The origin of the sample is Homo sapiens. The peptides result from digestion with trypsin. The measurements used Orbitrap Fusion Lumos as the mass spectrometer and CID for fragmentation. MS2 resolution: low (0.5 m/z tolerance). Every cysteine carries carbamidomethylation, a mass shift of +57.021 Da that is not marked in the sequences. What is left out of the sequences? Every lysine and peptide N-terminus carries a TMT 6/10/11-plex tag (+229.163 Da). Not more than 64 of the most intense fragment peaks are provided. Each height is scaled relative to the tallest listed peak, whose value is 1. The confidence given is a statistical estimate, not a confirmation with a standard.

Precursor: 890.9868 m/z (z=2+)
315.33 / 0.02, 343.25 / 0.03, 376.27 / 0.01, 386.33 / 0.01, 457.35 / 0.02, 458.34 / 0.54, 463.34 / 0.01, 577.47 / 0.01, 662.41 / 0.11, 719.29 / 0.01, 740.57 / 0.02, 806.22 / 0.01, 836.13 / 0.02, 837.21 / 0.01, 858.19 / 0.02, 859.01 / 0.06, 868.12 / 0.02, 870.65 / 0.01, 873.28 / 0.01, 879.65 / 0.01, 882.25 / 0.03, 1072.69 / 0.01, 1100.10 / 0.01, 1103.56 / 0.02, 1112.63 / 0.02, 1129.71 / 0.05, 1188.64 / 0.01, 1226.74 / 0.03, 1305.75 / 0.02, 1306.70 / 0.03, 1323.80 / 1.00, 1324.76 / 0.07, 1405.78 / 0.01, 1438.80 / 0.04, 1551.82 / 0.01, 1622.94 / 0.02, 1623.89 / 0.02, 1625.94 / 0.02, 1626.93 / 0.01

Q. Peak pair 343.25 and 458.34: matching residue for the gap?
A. The two peaks differ by 115.09; this matches aspartate (D), residue mass 115.03.

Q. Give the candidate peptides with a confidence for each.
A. LDPPGGQFYNSK
Certainty: 99%

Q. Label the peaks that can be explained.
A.
a1	315.33
b1	343.25
b2	458.34
y2	463.34
y3	577.47
y10++	662.41
y4	740.57
parent-H2O++	882.25
y8	1129.71
y9	1226.74
y10-H2O	1305.75
y10-NH3	1306.70
y10	1323.80
y10 iso1	1324.76
b11	1405.78
y11	1438.80

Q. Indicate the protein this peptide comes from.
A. CD2 antigen cytoplasmic tail-binding protein 2 (CD2BP2, O95400), residues 322 to 333.